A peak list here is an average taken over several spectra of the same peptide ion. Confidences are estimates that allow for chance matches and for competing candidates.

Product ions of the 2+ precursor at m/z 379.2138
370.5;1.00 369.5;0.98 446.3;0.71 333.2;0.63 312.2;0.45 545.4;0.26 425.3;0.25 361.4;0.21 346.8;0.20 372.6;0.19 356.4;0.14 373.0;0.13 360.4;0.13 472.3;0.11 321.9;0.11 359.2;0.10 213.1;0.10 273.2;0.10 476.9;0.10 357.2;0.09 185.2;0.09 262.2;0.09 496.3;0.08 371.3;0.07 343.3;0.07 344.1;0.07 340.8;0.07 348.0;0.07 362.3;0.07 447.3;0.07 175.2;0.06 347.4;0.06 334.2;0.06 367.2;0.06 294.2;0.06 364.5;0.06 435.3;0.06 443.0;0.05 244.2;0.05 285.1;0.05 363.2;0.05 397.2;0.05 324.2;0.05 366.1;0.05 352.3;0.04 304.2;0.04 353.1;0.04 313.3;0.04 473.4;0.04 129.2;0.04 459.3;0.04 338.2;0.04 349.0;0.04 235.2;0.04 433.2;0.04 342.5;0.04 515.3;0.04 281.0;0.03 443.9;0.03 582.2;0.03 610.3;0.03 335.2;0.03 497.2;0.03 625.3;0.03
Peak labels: 175.2: y1 +R | 262.2: y2 +S | 333.2: y3 +A | 446.3: y4 +I | 545.4: y5 +V | 273.2: y5^2 | 321.9: y6^2 +P | 213.1: b2 +DP | 312.2: b3 +V | 425.3: b4 +I | 496.3: b5 +A | 244.2: y2-18 | 294.2: b3-18 | 185.2: a2 | 370.5: p-18^2 | 447.3: y4+i | 497.2: b5+i
Proposed sequence: DPVIASR
Reliability: 99%
Formula: C32H56N10O11
Calculated mass: 756.4130 Da
Bonds covered: 6 of 6
Organism: Schizosaccharomyces pombe

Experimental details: The sample under study is from Schizosaccharomyces pombe. The fragmentation method was CID. The fragment scans are low resolution (about ±0.5 m/z).